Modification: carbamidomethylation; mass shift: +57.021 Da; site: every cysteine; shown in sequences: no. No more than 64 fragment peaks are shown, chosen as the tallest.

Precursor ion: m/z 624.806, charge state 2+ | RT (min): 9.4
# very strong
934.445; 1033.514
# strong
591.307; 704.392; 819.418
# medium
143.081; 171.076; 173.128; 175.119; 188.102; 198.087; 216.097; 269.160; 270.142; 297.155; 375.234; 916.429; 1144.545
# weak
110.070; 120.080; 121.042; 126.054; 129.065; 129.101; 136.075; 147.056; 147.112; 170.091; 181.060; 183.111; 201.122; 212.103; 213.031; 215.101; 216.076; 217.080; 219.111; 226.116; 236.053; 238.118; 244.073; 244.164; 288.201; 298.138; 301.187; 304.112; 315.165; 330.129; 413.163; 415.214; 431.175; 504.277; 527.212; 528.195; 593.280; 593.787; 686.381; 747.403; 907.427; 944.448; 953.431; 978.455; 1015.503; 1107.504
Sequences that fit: {"NTVDDISESLR": 0.99}
Modified residues: none
Intensity explained: 81%
Cleavages seen: 9 of 10
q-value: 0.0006
Fragment annotation:
173.128 → int TV-CO
175.119 → y1
183.111 → int TV-H2O
188.102 → a2
198.087 → b2-H2O
201.122 → int TV
215.101 → int VD
216.097 → b2
217.080 → int SE
288.201 → y2
297.155 → b3-H2O
298.138 → b3-NH3
304.112 → int SES
315.165 → b3
330.129 → int VDD
375.234 → y3
413.163 → b4-NH3
431.175 → int TVDD
504.277 → y4
527.212 → b5-H2O
528.195 → b5-NH3
591.307 → y5
686.381 → y6-H2O
704.392 → y6
819.418 → y7
916.429 → y8-H2O
934.445 → y8
1015.503 → y9-H2O
1033.514 → y9

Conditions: Deep-scale proteomes of cell line models used in SARS-CoV-2 research (Calu-3, Caco-2, ACE2-transfected A549, Vero E6) and proteome changes upon viral infection of Vero E6 cells, reanalysed here. Protease used: trypsin. The instrument in this experiment was Orbitrap Fusion Lumos.